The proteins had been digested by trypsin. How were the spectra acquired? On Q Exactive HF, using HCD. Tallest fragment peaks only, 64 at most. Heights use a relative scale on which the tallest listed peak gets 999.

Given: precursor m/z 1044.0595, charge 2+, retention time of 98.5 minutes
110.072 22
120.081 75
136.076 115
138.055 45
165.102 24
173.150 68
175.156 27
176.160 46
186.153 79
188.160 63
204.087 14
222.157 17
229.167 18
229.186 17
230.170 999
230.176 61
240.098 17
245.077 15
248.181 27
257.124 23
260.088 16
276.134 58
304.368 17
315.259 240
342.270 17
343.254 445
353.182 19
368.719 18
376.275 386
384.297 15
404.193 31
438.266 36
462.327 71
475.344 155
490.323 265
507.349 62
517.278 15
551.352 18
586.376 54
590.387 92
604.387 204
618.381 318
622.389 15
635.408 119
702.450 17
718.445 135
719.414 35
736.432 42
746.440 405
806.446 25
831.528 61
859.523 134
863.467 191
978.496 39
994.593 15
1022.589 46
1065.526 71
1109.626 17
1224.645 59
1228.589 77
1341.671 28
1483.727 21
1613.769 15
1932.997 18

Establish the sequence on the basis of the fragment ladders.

At charge 2+, a precursor m/z of 1044.0595 gives a neutral mass of 2086.104 Da.

Stepping through the y ions from the C-terminus, beginning from water plus a proton (19.018):
y1 376.275: +357.257 = K(+229.16)
y2 475.344: +99.069 = V
y3 604.387: +129.043 = E
y4 719.414: +115.027 = D
y5 806.446: +87.032 = S
y6 863.467: +57.021 = G
y7 978.496: +115.029 = D
y8 1065.526: +87.030 = S
y9 1228.589: +163.063 = Y
y10 1341.671: +113.082 = L/I
Gap between the last y ion and the whole peptide (MH+): 745.44 = an unassigned stretch

b ladder (N-terminus first), start = proton (1.007):
b1 343.254: +342.247 = L/I with the terminal +229.16
b2 490.323: +147.069 = F
b3 618.381: +128.058 = Q
b4 746.440: +128.059 = Q
b5 859.523: +113.083 = L/I
b6 1022.589: +163.066 = Y
b7 1109.626: +87.037 = S
b8 1224.645: +115.019 = D
b? 1483.727: +259.082 = a gap, perhaps C(+57.02) + V, or M + Q
Final b -> MH+ less water: 585.37 = an unassigned stretch

The spectrum matches [+229.1629]-LFQQIYSDGSDEVK[+229.1629], whose calculated mass is 2086.099 Da. Caveat: nothing in these steps tells L from I.

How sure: 0.99
Peak assignments:
376.275,y1
475.344,y2
604.387,y3
719.414,y4
806.446,y5
863.467,y6
978.496,y7
1065.526,y8
1228.589,y9
1341.671,y10
343.254,b1
490.323,b2
618.381,b3
746.440,b4
859.523,b5
1022.589,b6
1109.626,b7
1224.645,b8
1483.727,b11
586.376,y3-H2O
315.259,a1
462.327,a2
590.387,a3
718.445,a4
831.528,a5
994.593,a6
245.077,internal DE
257.124,internal QQ
260.088,internal SDG
276.134,internal FQ
404.193,internal FQQ
517.278,internal FQQI
120.081,imm(F)
136.076,imm(Y)
230.170,whole tag